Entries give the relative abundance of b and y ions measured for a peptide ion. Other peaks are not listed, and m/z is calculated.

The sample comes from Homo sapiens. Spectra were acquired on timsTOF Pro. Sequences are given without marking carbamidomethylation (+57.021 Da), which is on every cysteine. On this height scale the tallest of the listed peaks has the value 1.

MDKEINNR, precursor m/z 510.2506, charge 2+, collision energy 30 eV
productMz = 773.4265 rel = 1.00 label = y6
productMz = 516.2889 rel = 0.80 label = y4
productMz = 403.2048 rel = 0.77 label = y3
productMz = 888.4534 rel = 0.73 label = y7
productMz = 504.2122 rel = 0.72 label = b4
productMz = 289.1619 rel = 0.70 label = y2
productMz = 645.3315 rel = 0.52 label = y5

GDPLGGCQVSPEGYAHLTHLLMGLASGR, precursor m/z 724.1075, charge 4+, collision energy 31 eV
productMz = 319.1725 rel = 1.00 label = y3
productMz = 1005.5149 rel = 0.99 label = y19++
productMz = 961.9989 rel = 0.91 label = y18++
productMz = 738.9088 rel = 0.84 label = y14++
productMz = 560.3151 rel = 0.80 label = y6
productMz = 988.9496 rel = 0.79 label = b19++
productMz = 1054.5826 rel = 0.79 label = y10
productMz = 691.3556 rel = 0.69 label = y7
productMz = 971.4251 rel = 0.67 label = b10
productMz = 657.2661 rel = 0.64 label = b7
productMz = 390.2096 rel = 0.62 label = y4
productMz = 913.4725 rel = 0.44 label = y17++
productMz = 804.4396 rel = 0.44 label = y8
productMz = 785.3246 rel = 0.40 label = b8
productMz = 440.2140 rel = 0.32 label = b5
productMz = 884.3931 rel = 0.20 label = b9

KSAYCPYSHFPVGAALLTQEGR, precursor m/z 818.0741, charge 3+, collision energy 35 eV
productMz = 361.1830 rel = 1.00 label = y3
productMz = 791.9205 rel = 0.73 label = y15++
productMz = 1211.6743 rel = 0.72 label = y12
productMz = 875.4245 rel = 0.64 label = b16++
productMz = 590.2892 rel = 0.62 label = y5
productMz = 1119.0441 rel = 0.62 label = y20++
productMz = 921.9785 rel = 0.54 label = y17++
productMz = 1162.5601 rel = 0.52 label = y21++
productMz = 719.3347 rel = 0.51 label = b12++
productMz = 489.2416 rel = 0.48 label = y4
productMz = 1001.9938 rel = 0.39 label = y18++
productMz = 958.5316 rel = 0.36 label = y9
productMz = 703.3734 rel = 0.36 label = y6
productMz = 887.4945 rel = 0.36 label = y8
productMz = 1015.5531 rel = 0.27 label = y10
productMz = 1114.6215 rel = 0.05 label = y11

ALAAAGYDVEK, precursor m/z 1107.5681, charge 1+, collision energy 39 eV
productMz = 852.4098 rel = 1.00 label = y8
productMz = 961.4625 rel = 0.65 label = b10
productMz = 653.3141 rel = 0.56 label = y5
productMz = 781.3727 rel = 0.48 label = y7
productMz = 832.4199 rel = 0.46 label = b9

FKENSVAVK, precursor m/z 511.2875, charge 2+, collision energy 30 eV
productMz = 746.4043 rel = 1.00 label = y7
productMz = 617.3617 rel = 0.91 label = y6
productMz = 519.2562 rel = 0.58 label = b4
productMz = 606.2882 rel = 0.57 label = b5
productMz = 776.3937 rel = 0.40 label = b7
productMz = 875.4622 rel = 0.35 label = b8
productMz = 874.4993 rel = 0.31 label = y8
productMz = 503.3188 rel = 0.19 label = y5

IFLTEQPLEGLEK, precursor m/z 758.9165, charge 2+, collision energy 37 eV
productMz = 785.4404 rel = 1.00 label = y7
productMz = 1042.5415 rel = 0.69 label = y9
productMz = 1143.5892 rel = 0.49 label = y10
productMz = 913.4989 rel = 0.43 label = y8
productMz = 446.2609 rel = 0.40 label = y4
productMz = 575.3035 rel = 0.39 label = y5
productMz = 475.2915 rel = 0.34 label = b4
productMz = 261.1598 rel = 0.30 label = b2
productMz = 1403.7417 rel = 0.23 label = y12
productMz = 374.2438 rel = 0.21 label = b3
productMz = 732.3926 rel = 0.18 label = b6
productMz = 942.5295 rel = 0.14 label = b8
productMz = 688.3876 rel = 0.13 label = y6
productMz = 604.3341 rel = 0.12 label = b5
productMz = 1256.6732 rel = 0.09 label = y11

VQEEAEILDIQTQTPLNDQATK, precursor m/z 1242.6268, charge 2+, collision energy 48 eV
productMz = 886.4629 rel = 1.00 label = y8
productMz = 676.3260 rel = 0.82 label = y6
productMz = 912.4673 rel = 0.78 label = b8
productMz = 1140.5782 rel = 0.69 label = b10
productMz = 1268.6368 rel = 0.55 label = b11
productMz = 1216.6168 rel = 0.49 label = y11
productMz = 1369.6846 rel = 0.49 label = b12
productMz = 799.3832 rel = 0.41 label = b7
productMz = 686.2991 rel = 0.38 label = b6
productMz = 987.5106 rel = 0.38 label = y9
productMz = 1344.6754 rel = 0.18 label = y12

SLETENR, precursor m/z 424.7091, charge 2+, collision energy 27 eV
productMz = 648.2947 rel = 1.00 label = y5
productMz = 519.2521 rel = 0.55 label = y4
productMz = 289.1619 rel = 0.37 label = y2
productMz = 560.2562 rel = 0.24 label = b5
productMz = 418.2045 rel = 0.20 label = y3
productMz = 761.3788 rel = 0.14 label = y6

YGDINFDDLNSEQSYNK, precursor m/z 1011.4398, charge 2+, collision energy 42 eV
productMz = 424.2191 rel = 1.00 label = y3
productMz = 336.1190 rel = 0.70 label = b3
productMz = 855.3843 rel = 0.66 label = y7
productMz = 969.4272 rel = 0.63 label = y8
productMz = 511.2511 rel = 0.61 label = y4
productMz = 768.3522 rel = 0.61 label = y6
productMz = 1053.4524 rel = 0.55 label = b9
productMz = 563.2460 rel = 0.54 label = b5
productMz = 940.3683 rel = 0.52 label = b8
productMz = 1312.5652 rel = 0.51 label = y11
productMz = 825.3414 rel = 0.49 label = b7
productMz = 449.2031 rel = 0.45 label = b4
productMz = 1573.6765 rel = 0.45 label = y13
productMz = 710.3144 rel = 0.43 label = b6
productMz = 1459.6335 rel = 0.42 label = y12
productMz = 1082.5112 rel = 0.34 label = y9
productMz = 1197.5382 rel = 0.14 label = y10
productMz = 1511.6285 rel = 0.07 label = b13

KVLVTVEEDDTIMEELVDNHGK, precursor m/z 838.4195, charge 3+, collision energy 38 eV
productMz = 541.3708 rel = 1.00 label = b5
productMz = 737.3789 rel = 0.91 label = b13++
productMz = 1087.0020 rel = 0.69 label = y19++
productMz = 570.2631 rel = 0.62 label = y5
productMz = 341.2547 rel = 0.60 label = b3
productMz = 911.4581 rel = 0.60 label = y8
productMz = 455.2361 rel = 0.55 label = y4
productMz = 866.4215 rel = 0.54 label = b15++
productMz = 693.3401 rel = 0.46 label = y12++
productMz = 1013.5513 rel = 0.45 label = b9
productMz = 669.3315 rel = 0.41 label = y6
productMz = 782.4155 rel = 0.38 label = y7
productMz = 640.4392 rel = 0.37 label = b6
productMz = 440.3231 rel = 0.33 label = b4
productMz = 898.5244 rel = 0.29 label = b8
productMz = 986.9438 rel = 0.28 label = y17++
productMz = 769.4818 rel = 0.14 label = b7
productMz = 1229.6260 rel = 0.12 label = b11
productMz = 1040.5007 rel = 0.05 label = y9